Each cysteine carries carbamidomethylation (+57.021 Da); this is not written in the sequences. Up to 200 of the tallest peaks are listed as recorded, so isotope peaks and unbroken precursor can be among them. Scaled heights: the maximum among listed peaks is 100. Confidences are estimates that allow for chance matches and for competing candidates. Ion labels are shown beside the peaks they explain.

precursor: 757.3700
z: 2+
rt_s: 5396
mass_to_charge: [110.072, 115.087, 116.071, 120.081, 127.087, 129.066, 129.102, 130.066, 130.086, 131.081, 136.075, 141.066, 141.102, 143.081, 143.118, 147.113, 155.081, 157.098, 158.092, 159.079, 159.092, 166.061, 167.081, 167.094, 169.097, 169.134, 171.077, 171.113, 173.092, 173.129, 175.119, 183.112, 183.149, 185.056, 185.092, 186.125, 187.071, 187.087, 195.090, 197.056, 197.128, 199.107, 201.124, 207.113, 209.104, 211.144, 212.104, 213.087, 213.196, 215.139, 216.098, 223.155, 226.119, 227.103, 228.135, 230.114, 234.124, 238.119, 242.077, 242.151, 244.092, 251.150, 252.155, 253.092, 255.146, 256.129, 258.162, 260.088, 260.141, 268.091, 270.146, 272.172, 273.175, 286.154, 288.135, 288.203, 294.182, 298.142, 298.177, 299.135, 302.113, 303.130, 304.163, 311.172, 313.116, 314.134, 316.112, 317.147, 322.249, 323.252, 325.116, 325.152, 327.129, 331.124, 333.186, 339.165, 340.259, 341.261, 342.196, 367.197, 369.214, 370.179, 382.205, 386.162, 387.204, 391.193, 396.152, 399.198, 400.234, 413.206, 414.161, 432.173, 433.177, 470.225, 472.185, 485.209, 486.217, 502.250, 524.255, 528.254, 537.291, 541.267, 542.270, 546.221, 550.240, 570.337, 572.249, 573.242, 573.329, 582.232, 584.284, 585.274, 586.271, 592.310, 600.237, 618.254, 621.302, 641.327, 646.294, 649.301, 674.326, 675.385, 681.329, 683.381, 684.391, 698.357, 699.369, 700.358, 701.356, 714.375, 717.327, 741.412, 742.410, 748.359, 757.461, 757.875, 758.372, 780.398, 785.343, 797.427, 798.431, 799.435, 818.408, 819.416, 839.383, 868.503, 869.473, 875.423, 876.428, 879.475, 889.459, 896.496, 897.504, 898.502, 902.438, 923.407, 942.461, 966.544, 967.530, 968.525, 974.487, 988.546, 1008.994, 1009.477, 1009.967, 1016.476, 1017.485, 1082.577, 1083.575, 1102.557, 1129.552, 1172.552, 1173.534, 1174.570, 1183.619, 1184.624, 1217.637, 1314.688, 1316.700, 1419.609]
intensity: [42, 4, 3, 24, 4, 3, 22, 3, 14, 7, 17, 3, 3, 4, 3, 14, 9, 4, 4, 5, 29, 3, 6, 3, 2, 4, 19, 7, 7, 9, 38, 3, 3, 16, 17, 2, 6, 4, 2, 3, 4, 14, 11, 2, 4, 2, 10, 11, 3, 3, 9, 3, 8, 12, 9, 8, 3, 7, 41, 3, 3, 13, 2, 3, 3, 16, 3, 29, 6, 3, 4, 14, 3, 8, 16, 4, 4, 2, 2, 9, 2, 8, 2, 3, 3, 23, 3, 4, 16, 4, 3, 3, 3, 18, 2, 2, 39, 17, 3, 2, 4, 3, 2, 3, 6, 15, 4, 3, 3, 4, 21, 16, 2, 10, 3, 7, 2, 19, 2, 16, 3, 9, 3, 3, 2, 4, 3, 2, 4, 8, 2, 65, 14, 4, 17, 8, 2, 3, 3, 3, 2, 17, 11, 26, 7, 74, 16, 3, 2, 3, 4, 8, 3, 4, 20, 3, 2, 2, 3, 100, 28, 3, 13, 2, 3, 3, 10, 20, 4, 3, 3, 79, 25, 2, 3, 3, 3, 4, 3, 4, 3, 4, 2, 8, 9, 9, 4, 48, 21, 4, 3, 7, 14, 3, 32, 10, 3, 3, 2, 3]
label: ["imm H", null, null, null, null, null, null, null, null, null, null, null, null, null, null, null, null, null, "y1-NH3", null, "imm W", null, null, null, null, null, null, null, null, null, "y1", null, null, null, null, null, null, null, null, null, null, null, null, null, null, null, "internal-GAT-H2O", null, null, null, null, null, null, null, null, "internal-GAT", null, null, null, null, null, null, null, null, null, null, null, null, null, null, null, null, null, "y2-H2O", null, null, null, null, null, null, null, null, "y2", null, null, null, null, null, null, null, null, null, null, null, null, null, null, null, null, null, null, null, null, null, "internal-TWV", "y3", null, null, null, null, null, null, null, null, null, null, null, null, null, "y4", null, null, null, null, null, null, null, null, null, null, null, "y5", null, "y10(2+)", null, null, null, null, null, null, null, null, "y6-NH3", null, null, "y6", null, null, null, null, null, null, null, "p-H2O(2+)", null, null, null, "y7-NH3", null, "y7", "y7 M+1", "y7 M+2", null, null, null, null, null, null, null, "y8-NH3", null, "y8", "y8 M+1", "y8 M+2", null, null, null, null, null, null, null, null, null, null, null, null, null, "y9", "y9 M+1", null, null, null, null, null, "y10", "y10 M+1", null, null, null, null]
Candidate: (+42.01)-CGATWVVLGHSER
Confidence: 90%
Mods: acetylation on the N-terminus; Calculated mass: 1512.7143 Da; Precursor mass error: +7.3 ppm; Source protein: Triosephosphate isomerase (TPI1, P60174); Location: 87-99; Organism: Homo sapiens; Neutral mass: 1512.725 Da; Order taken from the database: C1-A3

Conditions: Source organism: Homo sapiens. Experimental condition: material: colon mucosa biopsy (sigmoid); clinical group: healthy control; method: nanoLC C18, Q Exactive Plus, positive DDA, label-free. Spectra were acquired by HCD fragmentation.